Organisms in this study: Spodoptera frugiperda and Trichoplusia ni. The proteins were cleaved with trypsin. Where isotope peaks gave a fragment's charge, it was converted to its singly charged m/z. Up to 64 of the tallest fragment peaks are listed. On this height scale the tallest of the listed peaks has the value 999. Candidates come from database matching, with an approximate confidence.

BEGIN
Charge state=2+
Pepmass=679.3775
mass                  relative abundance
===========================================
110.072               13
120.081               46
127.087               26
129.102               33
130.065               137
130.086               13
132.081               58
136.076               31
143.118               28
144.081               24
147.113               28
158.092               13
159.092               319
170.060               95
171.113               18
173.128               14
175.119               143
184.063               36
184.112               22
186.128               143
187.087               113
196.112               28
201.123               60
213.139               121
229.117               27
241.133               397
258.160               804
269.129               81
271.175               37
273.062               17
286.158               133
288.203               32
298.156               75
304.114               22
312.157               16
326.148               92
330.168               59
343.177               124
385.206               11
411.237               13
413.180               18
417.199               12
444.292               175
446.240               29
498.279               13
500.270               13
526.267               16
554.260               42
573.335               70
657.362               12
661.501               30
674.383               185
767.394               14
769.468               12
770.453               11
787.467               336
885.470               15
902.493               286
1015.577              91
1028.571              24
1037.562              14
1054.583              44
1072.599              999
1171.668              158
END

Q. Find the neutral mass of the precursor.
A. 1356.740 Da, calculated as (m/z − 1.00728) × 2.

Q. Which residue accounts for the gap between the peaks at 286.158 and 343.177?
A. The gap comes to 57.019. The residue that fits is glycine (G), residue mass 57.021.

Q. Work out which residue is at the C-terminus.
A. R (arginine).

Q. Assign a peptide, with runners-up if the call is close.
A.
- WVGLDLTEGVLR, probability 99%

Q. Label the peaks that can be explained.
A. y1 (175.119) | y2 (288.203) | y4 (444.292) | y5 (573.335) | y6 (674.383) | y7 (787.467) | y8 (902.493) | y9 (1015.577) | y10 (1072.599) | y11 (1171.668) | b2 (286.158) | b3 (343.177) | y1-NH3 (158.092) | y2-NH3 (271.175) | y6-NH3 (657.362) | y8-NH3 (885.470) | y10-H2O (1054.583) | a2 (258.160) | int. GL-CO (143.118) | int. GL (171.113) | int. LD-CO (201.123) | int. LD (229.117) | int. DLT-H2O (312.157) | int. DLT (330.168) | int. VGLD (385.206) | imm. W (159.092)